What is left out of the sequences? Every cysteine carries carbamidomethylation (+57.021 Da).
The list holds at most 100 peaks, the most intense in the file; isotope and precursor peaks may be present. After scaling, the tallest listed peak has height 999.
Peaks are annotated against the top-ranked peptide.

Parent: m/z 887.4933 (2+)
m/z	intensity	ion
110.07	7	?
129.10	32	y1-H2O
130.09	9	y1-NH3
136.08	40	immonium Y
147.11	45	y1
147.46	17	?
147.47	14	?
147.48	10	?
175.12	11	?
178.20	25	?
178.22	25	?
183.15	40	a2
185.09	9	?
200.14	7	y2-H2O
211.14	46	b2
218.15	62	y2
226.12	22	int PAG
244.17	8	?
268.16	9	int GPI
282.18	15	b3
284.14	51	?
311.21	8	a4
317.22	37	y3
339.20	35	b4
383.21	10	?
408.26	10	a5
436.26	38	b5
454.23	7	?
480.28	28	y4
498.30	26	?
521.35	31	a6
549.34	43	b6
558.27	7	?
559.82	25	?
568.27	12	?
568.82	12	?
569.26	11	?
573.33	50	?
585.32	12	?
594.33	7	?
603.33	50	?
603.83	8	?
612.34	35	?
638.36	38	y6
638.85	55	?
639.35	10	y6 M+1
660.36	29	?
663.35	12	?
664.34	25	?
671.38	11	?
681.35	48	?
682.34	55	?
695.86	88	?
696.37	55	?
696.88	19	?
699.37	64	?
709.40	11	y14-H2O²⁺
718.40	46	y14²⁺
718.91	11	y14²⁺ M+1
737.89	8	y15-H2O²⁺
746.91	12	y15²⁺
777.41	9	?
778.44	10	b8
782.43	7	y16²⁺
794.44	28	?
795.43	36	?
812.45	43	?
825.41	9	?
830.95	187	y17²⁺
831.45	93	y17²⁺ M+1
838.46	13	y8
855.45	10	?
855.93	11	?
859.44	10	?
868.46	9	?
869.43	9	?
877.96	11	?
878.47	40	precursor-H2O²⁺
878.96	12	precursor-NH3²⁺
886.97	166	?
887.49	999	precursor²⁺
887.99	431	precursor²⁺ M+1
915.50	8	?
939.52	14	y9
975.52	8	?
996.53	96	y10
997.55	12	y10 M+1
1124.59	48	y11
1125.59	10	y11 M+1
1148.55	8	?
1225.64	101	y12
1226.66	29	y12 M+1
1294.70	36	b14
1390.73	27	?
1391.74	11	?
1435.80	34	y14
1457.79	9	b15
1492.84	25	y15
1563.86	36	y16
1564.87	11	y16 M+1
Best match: IPAGPITQGTTVSAYVAK
Conf.: 99%
Chemical formula: C80H132N20O25 | Monoisotopic mass: 1772.9672 Da | Explained intensity: 69% | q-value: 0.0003 | Neutral mass: 1772.972 Da | Peptide ends: one end was not made by the enzyme

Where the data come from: Experimental condition: run type: standard; material: synthetic tryptic peptide pool. Peptides were fragmented with HCD and the spectra were recorded on Orbitrap Fusion ETD. Source: synthetic peptides.